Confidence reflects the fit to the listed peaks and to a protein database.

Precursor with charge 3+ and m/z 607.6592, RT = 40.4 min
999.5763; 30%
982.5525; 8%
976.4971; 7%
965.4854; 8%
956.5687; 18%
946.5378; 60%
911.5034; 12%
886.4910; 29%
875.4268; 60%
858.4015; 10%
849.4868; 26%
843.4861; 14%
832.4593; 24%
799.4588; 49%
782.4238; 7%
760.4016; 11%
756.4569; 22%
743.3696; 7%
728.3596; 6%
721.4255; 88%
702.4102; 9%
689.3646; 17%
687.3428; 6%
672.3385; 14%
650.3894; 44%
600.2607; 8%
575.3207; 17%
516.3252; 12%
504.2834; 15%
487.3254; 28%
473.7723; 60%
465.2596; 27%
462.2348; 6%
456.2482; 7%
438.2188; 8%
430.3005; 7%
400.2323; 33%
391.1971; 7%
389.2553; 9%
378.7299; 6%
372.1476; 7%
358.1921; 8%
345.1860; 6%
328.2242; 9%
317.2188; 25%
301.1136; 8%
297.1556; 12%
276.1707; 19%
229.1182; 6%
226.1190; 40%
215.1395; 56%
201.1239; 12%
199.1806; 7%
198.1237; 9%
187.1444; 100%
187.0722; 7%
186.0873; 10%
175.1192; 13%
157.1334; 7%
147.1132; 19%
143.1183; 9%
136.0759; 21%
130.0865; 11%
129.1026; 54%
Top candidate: FKLDANADPQAYGIGIK
P(correct): 99%
Modified residues: none; Elemental formula: C83H129N21O25; Share of listed intensity explained: 61%; Measured neutral mass: 1819.956 Da
Identified fragments: y1-H2O+ 129.1026, y1-NH3+ 130.0865, immonium Y 136.0759, y1+ 147.1132, int AN 186.0873, int DA 187.0722, int PQ-CO 198.1237, int LD-CO 201.1239, int PQ 226.1190, int LD 229.1182, b2+ 276.1707, int PQA 297.1556, int DAN 301.1136, y3+ 317.2188, b6++ 345.1860, b3+ 389.2553, int YGIG 391.1971, y4+ 430.3005, b8++ 438.2188, y9-NH3++ 465.2596, y9++ 473.7723, y5+ 487.3254, b4+ 504.2834, b5+ 575.3207, y6+ 650.3894, b6-NH3+ 672.3385, b6+ 689.3646, y7+ 721.4255, b7-NH3+ 743.3696, b7+ 760.4016, y8-NH3+ 832.4593, y8+ 849.4868, b8-NH3+ 858.4015, b8+ 875.4268, y9+ 946.5378

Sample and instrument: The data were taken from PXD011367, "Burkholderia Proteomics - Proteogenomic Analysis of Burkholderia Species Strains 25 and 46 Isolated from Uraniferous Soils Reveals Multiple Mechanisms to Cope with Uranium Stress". The sample under study is from Burkholderia sp. H5.7(2011). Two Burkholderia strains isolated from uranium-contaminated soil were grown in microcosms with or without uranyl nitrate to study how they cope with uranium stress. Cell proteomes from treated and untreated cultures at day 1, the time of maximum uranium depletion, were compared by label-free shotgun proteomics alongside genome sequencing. Sample details: strain: SRS-46; genome: SAMN08567954; material: cells; treatment: untreated (no uranium); dose: 0 µM uranium; time: 1 day; medium: 4 M medium with 0.04% yeast extract. Digest: trypsin. Acquired on Q Exactive.